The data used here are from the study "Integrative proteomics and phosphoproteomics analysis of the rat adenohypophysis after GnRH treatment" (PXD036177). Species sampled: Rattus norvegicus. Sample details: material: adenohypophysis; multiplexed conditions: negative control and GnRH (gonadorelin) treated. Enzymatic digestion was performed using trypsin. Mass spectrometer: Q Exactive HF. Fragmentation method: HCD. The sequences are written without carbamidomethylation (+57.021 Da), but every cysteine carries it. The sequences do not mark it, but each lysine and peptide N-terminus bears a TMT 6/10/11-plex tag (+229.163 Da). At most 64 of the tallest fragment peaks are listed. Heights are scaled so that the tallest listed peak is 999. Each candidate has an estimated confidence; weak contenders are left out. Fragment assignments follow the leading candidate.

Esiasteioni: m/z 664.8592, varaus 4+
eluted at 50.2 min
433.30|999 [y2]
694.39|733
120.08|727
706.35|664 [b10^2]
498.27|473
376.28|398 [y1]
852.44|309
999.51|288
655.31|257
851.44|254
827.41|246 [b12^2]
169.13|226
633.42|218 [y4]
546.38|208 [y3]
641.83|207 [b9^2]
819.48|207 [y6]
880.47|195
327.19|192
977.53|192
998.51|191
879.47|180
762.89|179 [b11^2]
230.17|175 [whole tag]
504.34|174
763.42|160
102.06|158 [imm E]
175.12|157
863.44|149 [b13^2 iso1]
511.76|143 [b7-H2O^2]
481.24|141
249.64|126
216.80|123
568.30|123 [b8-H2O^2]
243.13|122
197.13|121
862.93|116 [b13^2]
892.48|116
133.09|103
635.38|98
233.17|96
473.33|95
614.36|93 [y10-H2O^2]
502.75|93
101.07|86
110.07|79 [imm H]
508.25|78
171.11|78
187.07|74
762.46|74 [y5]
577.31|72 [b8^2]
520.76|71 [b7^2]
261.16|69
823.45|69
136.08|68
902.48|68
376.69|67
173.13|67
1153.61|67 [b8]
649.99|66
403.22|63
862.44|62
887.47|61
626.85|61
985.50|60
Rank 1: VHEENTTIEELEALGESLGK
Estimated probability: 0.99
Molecular formula: C109[13C]8H192N26[15N]2O41
Calculated mass: 2655.4009 Da
Precursor mass error: +2.6 ppm
Matched intensity: 40%
Backbone bonds with an ion: 13 of 19
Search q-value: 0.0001
Source protein: Pre-mRNA-splicing factor 18 (Prpf18, Q9JKB8)
Location: 159-178
Protein's organism: Rattus norvegicus
Precursor neutral mass: 2655.408 Da
Residues the ladder does not order: V1-T7
Likely interfering peptide: MM(+15.99)FPVFLGQPVPPER (3+), giving y1 175.12, y4 498.27, b2 508.25, b3 655.31, y6 694.39, b5 851.44, y8 879.47, b6 998.51